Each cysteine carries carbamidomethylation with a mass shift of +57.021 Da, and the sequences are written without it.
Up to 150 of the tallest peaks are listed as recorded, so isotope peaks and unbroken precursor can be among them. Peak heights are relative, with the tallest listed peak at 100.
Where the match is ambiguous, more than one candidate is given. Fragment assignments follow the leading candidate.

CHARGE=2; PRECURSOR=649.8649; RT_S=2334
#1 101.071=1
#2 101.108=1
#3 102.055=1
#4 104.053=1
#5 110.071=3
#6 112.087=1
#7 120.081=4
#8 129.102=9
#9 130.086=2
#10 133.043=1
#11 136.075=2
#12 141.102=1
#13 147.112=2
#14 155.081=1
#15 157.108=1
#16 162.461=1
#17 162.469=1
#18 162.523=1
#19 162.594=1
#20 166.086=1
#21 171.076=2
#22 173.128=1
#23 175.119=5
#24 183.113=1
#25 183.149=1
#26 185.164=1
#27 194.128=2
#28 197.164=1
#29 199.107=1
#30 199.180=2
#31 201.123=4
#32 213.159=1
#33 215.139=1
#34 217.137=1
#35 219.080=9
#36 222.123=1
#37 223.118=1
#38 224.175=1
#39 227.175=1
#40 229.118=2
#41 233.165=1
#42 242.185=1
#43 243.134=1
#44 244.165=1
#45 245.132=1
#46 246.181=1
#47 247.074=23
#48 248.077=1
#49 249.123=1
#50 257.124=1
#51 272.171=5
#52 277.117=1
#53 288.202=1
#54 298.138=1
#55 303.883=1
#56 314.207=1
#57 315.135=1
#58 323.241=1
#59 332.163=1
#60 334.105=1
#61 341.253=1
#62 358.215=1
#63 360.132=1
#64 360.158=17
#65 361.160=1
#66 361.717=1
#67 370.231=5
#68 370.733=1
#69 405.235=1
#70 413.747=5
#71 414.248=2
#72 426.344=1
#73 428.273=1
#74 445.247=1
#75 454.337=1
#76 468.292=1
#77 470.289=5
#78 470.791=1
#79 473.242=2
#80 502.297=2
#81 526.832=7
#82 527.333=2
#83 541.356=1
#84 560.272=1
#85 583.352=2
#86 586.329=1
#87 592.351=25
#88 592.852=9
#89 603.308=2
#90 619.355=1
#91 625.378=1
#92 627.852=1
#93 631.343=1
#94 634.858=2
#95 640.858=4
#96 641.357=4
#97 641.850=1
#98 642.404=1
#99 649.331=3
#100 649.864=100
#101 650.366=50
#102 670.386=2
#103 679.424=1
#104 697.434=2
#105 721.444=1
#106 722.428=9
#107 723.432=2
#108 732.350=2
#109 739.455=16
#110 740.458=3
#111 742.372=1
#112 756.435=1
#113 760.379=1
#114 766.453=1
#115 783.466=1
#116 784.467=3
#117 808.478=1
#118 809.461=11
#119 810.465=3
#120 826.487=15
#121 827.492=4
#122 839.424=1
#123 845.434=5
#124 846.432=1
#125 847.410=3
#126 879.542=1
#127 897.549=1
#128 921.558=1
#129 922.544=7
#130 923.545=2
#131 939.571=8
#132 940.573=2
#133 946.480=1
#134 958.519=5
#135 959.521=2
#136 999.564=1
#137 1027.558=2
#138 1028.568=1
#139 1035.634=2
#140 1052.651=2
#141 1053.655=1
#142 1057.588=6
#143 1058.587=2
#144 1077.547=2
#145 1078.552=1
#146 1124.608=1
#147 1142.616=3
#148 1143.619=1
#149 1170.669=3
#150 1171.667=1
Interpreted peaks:
y1	175.12
y2	272.17
y3	428.27
y4	541.36
y5	642.40
y6	739.46
y6 2+	370.23
y7	826.49
y7 2+	413.75
y8	939.57
y8 2+	470.29
y9	1052.65
y9 2+	526.83
y10 2+	592.35
b2	247.07
b3	360.16
b4	473.24
b5	560.27
b9	1027.56
b10	1124.61
y1-H2O	157.11
y5-NH3	625.38
y6-H2O	721.44
y6-NH3	722.43
y6-NH3 2+	361.72
y7-H2O	808.48
y7-NH3	809.46
y7-NH3 2+	405.24
y8-H2O	921.56
y8-NH3	922.54
y9-NH3	1035.63
y10-H2O 2+	583.35
a2	219.08
a3	332.16
a4	445.25
a9	999.56
precursor-H2O 2+	640.86
precursor 2+	649.86
internal LS-CO	173.13
internal LS-H2O	183.11
internal PT	199.11
internal LL-CO	199.18
internal LS	201.12
internal TL	215.14
internal ML-CO	217.14
internal LL	227.18
internal ML	245.13
internal LLS	314.21
internal MLL	358.22
internal PTLR	468.29
immonium M	104.05
immonium R-NH3	112.09
b2 isotope	248.08
b3 isotope	361.16
y6 2+ isotope	370.73
y7 2+ isotope	414.25
y8 2+ isotope	470.79
y9 2+ isotope	527.33
y10 2+ isotope	592.85
precursor-H2O 2+ isotope	641.36
precursor 2+ isotope	650.37
y6-NH3 isotope	723.43
y6 isotope	740.46
y7-NH3 isotope	810.47
y7 isotope	827.49
y8-NH3 isotope	923.55
y8 isotope	940.57
b9 isotope	1028.57
y9 isotope	1053.66
Possible identities: {"DMLLSPTLRPR": 0.99}
Modified residues: none
Mass error: -1.8 ppm
Matched intensity: 77%
Bonds covered: 10 of 10
Neutral mass: 1297.715 Da
Stretches of unproven order: none

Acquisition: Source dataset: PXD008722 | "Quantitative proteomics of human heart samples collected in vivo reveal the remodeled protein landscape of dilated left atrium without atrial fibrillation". Organism of origin: Homo sapiens. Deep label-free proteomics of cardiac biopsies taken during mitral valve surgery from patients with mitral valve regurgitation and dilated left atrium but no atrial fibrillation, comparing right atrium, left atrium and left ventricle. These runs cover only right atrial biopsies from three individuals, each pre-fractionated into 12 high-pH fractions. Sample details: material: right atrium biopsy; clinical group: mitral valve regurgitation; fraction: 3. Protein cleavage by trypsin. How were the spectra acquired? On Q Exactive, using HCD.